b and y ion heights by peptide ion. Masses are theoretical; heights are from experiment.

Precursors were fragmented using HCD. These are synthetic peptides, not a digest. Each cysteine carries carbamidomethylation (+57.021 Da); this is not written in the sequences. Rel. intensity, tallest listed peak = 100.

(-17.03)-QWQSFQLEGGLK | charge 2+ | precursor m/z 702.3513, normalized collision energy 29
147.113   16 (y1)
260.197   4 (y2)
298.119   45 (b2)
317.218   8 (y3)
374.240   52 (y4)
426.177   61 (b3)
489.766   2 (y9++)
503.282   42 (y5)
513.209   28 (b4)
553.796   3 (y10++)
616.366   57 (y6)
660.278   11 (b5)
744.425   62 (y7)
788.336   2 (b6)
891.493   45 (y8)
901.420   6 (b7)
978.525   100 (y9)
1106.584   4 (y10)

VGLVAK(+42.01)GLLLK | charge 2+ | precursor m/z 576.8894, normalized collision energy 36
147.113   21 (y1)
157.097   16 (b2)
260.197   24 (y2)
270.181   69 (b3)
357.250   2 (y6++)
369.250   3 (b4)
373.281   22 (y3)
392.768   5 (y7++)
440.287   3 (b5)
442.302   4 (y8++)
486.365   6 (y4)
543.386   40 (y5)
667.414   2 (b7)
713.492   37 (y6)
780.498   2 (b8)
784.529   100 (y7)
883.598   50 (y8)
996.682   5 (y9)
1053.703   22 (y10)

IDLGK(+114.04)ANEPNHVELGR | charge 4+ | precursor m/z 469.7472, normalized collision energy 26
175.119   1 (y1)
229.118   54 (b2)
232.140   2 (y2)
307.835   6 (y8+++)
321.184   2 (b5++)
342.202   4 (b3)
345.224   8 (y3)
355.701   9 (y6++)
399.224   2 (b4)
412.722   5 (y7++)
461.249   100 (y8++)
474.267   29 (y4)
478.246   3 (b8++)
493.255   27 (y12+++)
512.262   63 (y13+++)
525.770   14 (y9++)
526.772   2 (b9++)
549.957   88 (y14+++)
573.336   16 (y5)
582.791   38 (y10++)
583.794   7 (b10++)
588.299   72 (y15+++)
618.310   75 (y11++)
641.362   3 (b5)
652.323   3 (b11++)
710.394   7 (y6)
712.399   5 (b6)
739.379   13 (y12++)
767.890   47 (y13++)
826.442   2 (b7)
921.490   11 (y8)